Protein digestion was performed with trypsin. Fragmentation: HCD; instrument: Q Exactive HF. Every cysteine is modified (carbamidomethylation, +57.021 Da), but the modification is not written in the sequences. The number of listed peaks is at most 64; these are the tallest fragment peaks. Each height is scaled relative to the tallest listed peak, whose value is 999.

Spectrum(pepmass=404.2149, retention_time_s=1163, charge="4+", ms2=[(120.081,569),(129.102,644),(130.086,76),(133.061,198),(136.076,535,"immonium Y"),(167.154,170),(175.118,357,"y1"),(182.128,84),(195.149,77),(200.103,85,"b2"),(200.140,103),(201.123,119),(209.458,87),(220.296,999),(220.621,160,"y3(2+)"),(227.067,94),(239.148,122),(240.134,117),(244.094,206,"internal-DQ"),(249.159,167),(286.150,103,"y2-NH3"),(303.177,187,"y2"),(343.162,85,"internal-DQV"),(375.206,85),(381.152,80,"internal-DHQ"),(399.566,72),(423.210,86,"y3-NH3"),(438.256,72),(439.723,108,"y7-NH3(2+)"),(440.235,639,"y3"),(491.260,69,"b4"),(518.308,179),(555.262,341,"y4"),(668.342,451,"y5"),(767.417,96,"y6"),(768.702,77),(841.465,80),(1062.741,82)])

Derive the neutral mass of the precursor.
Applying (m/z − 1.00728) × 4 yields 1612.830 Da.

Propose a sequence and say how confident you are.
AQKYLDQVLDHQR
Probability: 99%

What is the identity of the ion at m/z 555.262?
The peak at m/z 555.262 is the ion y4, which here means the last 4 residues (DHQR), charge 1+.